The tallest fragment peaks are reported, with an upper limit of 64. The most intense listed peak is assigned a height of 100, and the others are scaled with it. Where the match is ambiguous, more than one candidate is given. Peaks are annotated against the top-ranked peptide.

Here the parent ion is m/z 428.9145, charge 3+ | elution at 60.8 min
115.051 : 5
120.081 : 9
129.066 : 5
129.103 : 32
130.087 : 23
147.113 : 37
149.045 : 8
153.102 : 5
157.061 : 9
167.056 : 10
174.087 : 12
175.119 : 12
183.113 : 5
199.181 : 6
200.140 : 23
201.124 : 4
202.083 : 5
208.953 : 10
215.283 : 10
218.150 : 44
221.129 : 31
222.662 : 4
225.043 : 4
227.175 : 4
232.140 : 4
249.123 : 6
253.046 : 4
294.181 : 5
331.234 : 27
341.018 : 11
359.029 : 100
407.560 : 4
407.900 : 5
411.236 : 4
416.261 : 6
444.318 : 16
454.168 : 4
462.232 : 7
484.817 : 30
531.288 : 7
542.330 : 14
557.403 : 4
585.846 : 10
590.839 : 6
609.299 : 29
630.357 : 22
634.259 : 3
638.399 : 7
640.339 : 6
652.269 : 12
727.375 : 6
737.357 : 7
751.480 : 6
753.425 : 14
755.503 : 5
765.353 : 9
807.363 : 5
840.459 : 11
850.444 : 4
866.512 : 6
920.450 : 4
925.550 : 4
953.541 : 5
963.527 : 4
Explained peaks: 218.150 y2, 147.113 y1, 129.103 y1-H2O, 484.817 y9++, 331.234 y3, 130.087 y1-NH3, 200.140 y2-H2O, 444.318 y4, 542.330 y10++, 174.087 a2, 585.846 y11++, 202.083 b2, 755.503 y7, 557.403 y5, 201.124 y2-NH3, 222.662 y4++
Interpretation: NSDGRPTLIIAK
How sure: 0.99
Calculated mass: 1283.7197 Da
Intensity explained: 38%
Cleavages seen: 9 of 11
Source protein: Transketolase (tkt, B9L6S7)
Position in protein: 226-237
Observed mass: 1283.722 Da

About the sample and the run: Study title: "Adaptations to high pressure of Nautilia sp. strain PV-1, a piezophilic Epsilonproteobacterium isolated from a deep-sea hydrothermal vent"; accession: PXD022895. Origin (species): Nautilia sp. PV-1. The study examines how hydrostatic pressure affects protein expression in a piezophilic, thermophilic, chemolithoautotrophic deep-sea vent bacterium. Cells were grown in a high-pressure continuous culture at high pressure (20 MPa) and low pressure, and in low-pressure batch culture, and compared by label-free spectral-counting proteomics with two biological and two technical replicates. Sample conditions: strain: PV-1; material: cells; genome: NZ_CP026530. The peptides come from proteins digested with trypsin. Analysis was carried out on Q Exactive HF.